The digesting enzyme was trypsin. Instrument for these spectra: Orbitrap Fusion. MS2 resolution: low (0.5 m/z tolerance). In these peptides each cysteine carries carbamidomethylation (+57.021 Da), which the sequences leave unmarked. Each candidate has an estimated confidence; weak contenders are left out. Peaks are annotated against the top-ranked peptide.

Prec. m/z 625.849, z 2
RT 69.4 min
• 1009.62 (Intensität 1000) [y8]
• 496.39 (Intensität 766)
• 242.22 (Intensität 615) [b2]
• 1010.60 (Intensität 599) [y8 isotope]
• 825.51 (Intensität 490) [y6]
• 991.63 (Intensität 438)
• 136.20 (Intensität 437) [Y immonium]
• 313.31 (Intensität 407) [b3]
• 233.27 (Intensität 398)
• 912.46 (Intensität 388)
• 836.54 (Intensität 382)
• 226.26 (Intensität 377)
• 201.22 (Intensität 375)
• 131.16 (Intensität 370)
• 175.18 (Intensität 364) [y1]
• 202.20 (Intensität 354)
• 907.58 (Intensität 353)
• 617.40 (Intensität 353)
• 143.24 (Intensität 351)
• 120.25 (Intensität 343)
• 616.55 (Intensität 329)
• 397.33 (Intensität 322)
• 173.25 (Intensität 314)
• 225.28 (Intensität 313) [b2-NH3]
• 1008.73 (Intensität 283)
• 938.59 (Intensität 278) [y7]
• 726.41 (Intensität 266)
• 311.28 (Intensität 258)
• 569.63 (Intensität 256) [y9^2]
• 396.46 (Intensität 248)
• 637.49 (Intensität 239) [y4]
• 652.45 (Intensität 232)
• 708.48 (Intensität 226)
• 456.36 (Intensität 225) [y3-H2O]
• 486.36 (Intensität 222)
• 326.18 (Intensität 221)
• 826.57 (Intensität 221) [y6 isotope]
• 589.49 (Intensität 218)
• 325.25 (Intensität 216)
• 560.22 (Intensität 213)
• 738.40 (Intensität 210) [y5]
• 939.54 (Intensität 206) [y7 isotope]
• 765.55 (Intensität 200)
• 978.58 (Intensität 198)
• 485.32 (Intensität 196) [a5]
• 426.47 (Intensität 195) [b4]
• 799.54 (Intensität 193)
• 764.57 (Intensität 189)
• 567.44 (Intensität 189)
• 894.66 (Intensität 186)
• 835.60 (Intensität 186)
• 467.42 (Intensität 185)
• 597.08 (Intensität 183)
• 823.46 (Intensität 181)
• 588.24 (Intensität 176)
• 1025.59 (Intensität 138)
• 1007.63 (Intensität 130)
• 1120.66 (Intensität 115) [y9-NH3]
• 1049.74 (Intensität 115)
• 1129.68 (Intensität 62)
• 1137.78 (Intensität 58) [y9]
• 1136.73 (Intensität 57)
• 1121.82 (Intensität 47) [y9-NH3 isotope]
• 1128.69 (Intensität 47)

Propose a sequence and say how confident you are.
LQALSTYLWR
Confidence: 99%

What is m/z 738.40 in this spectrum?
m/z 738.40 is y5: the last 5 residues (TYLWR), charge 1+.

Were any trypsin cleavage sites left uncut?
The peptide contains none.

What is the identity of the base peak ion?
Assignment for m/z 1009.62: y8, i.e. the last 8 residues (ALSTYLWR), charge 1+.

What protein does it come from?
At3g27180 (At3g27180, B3DNP3), residues 208 to 217; it is shared, with other genes numbering 1.